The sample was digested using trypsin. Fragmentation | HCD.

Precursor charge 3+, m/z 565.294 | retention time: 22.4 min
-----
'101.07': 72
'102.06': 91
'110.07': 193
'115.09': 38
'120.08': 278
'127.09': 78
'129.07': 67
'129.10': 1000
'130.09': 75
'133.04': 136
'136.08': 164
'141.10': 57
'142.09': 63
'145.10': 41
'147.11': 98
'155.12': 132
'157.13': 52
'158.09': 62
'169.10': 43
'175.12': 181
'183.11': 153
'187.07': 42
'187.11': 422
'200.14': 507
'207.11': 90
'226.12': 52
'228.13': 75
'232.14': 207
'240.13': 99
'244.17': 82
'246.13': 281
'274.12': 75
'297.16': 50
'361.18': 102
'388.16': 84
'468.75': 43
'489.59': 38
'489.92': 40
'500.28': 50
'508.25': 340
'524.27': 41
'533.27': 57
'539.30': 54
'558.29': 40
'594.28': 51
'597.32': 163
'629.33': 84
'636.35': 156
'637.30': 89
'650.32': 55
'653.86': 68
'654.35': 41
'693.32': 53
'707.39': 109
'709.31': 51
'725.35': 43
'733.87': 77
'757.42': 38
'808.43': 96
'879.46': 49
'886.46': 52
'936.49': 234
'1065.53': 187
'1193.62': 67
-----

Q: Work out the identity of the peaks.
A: y(1)+ (175.12), y(2)+ (232.14), y(3)+ (361.18), y(4)+ (508.25), y(5)+ (636.35), y(6)+ (707.39), y(7)+ (808.43), y(8)+ (879.46), y(9)+ (936.49), y(9)++ (468.75), y(10)+ (1065.53), y(10)++ (533.27), y(11)+ (1193.62), y(11)++ (597.32), y(12)++ (653.86), y(13)++ (733.87), y(13)+++ (489.59), b(2)+ (228.13), b(3)+ (388.16), b(8)+ (886.46), y(1)-NH3+ (158.09), y(10)-H2O++ (524.27), y(13)-NH3++ (725.35), a(2)+ (200.14), GA-CO internal (101.07), GA internal (129.07), EG internal (187.07), LC[+57.0215]-CO internal (246.13), LC[+57.0215] internal (274.12), immonium E (102.06), immonium F (120.08), immonium C(cam) (133.04), y(13)+++ isotope (489.92)

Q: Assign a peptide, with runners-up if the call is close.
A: {"NLC[+57.0215]IKEGATAKFEGR": "99%"}